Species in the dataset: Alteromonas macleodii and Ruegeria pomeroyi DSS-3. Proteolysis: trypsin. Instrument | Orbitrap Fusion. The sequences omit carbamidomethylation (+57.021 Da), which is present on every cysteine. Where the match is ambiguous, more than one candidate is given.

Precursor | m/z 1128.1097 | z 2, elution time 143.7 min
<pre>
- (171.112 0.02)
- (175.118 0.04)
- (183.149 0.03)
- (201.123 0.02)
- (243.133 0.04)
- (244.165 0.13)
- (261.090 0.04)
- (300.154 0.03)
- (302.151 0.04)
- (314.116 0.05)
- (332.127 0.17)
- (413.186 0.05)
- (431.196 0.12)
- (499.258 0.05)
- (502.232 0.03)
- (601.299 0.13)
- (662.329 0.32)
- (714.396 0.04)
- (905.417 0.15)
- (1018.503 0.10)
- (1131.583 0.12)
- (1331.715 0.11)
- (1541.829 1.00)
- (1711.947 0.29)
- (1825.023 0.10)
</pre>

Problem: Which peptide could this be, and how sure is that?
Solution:
#1 EMAVIGLPITVLIGADGMEVAR | high, 99%

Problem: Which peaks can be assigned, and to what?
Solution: int(AV) (171.112), y1 (175.118), int(TV) (201.123), b2 (261.090), int(EVA) (300.154), int(MAV) (302.151), b3-H2O (314.116), b3 (332.127), b4-H2O (413.186), b4 (431.196), b6 (601.299), y6 (662.329), b7 (714.396), y9 (905.417), y10 (1018.503), y11 (1131.583), y13 (1331.715), y15 (1541.829), y17 (1711.947), y18 (1825.023)

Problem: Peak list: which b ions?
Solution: b2, b3, b4, b6 and b7.